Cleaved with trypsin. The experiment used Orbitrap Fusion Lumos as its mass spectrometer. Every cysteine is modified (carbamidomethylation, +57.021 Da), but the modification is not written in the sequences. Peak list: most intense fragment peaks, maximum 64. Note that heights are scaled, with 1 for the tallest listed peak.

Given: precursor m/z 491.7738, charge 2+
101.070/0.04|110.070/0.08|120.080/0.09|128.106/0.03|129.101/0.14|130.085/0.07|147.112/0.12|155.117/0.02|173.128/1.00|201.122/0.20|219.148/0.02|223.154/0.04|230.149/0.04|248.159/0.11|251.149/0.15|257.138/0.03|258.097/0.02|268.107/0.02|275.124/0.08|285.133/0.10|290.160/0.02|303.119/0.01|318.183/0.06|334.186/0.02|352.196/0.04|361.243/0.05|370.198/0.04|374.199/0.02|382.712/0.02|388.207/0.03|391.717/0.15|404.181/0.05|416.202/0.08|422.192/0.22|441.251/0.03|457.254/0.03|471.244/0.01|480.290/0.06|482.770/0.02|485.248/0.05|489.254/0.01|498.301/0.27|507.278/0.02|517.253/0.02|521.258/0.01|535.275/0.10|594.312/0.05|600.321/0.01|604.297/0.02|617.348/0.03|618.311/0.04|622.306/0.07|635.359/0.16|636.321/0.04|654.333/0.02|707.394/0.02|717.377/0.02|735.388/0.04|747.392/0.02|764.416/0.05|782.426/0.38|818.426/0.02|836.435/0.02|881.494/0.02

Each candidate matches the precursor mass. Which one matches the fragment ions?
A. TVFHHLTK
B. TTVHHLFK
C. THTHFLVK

Final answer: A, TVFHHLTK. The b and y ions that match come to 15 for A, 4 for B and 4 for C.

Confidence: 99%
Peak assignments: 110.070 is H immonium, 120.080 is F immonium, 129.101 is y1-H2O, 130.085 is y1-NH3, 147.112 is y1, 173.128 is a2, 201.122 is b2, 223.154 is HL-CO internal, 230.149 is y2-H2O, 248.159 is y2, 251.149 is HL internal, 257.138 is FH-CO internal, 275.124 is HH internal, 285.133 is FH internal, 318.183 is y5^2+, 334.186 is HLT-H2O internal, 352.196 is HLT internal, 361.243 is y3, 382.712 is y6-H2O^2+, 388.207 is HHL internal, 391.717 is y6^2+, 422.192 is FHH internal, 441.251 is y7^2+, 457.254 is a4, 480.290 is y4-H2O, 482.770 is parent-H2O^2+, 485.248 is b4, 489.254 is HHLT internal, 498.301 is y4, 521.258 is VFHH internal, 535.275 is FHHL internal, 594.312 is a5, 604.297 is b5-H2O, 617.348 is y5-H2O, 622.306 is b5, 635.359 is y5, 707.394 is a6, 717.377 is b6-H2O, 735.388 is b6, 764.416 is y6-H2O, 782.426 is y6, 818.426 is b7-H2O, 836.435 is b7, 881.494 is y7